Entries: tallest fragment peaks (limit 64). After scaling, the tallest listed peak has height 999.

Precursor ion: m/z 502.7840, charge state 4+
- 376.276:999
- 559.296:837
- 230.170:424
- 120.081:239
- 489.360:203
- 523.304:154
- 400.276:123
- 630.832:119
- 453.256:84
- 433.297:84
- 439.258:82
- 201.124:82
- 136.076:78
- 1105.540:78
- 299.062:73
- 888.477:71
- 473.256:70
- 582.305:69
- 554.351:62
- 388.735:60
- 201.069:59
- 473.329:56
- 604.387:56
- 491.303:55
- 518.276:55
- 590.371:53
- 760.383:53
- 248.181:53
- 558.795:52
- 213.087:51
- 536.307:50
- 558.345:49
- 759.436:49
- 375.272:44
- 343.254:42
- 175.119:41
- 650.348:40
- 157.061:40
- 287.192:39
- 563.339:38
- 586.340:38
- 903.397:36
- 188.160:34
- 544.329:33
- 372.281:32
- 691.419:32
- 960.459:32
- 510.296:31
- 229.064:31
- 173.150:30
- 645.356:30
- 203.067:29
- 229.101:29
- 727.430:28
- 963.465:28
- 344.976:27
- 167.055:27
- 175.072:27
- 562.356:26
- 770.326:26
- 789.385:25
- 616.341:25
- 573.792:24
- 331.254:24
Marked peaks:
- y1, 376.28
- b8++, 559.30
- intact tag, 230.17
- y2, 489.36
- b2, 400.28
- b6++, 453.26
- int(LS), 201.12
- imm(Y), 136.08
- b6-NH3, 888.48
- b5++, 388.74
- y3, 604.39
- b12++, 760.38
- int(PD), 213.09
- b5-NH3, 759.44
- b10-H2O++, 650.35
- int(SS-H2O), 157.06
- b1, 287.19
- b3, 563.34
- a2, 372.28
- y4, 691.42
- int(SD), 203.07
- int(SS), 175.07
Peptide: [+229.1629]-GLYGREPDLSSDIK[+229.1629]
Certainty: 99%
Mods: a TMT 6/10/11-plex tag on the N-terminus and a TMT 6/10/11-plex tag on K14
Formula: C83[13C]8H148N20[15N]2O28
Calculated monoisotopic mass: 2007.1043 Da
Matched intensity: 61%
Cleavages seen: 10 of 13
Specificity: one end was not made by the enzyme

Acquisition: Sample origin: Mus musculus. Sample conditions: material: liver. Digestion protease: trypsin. The peptides were measured on Q Exactive HF.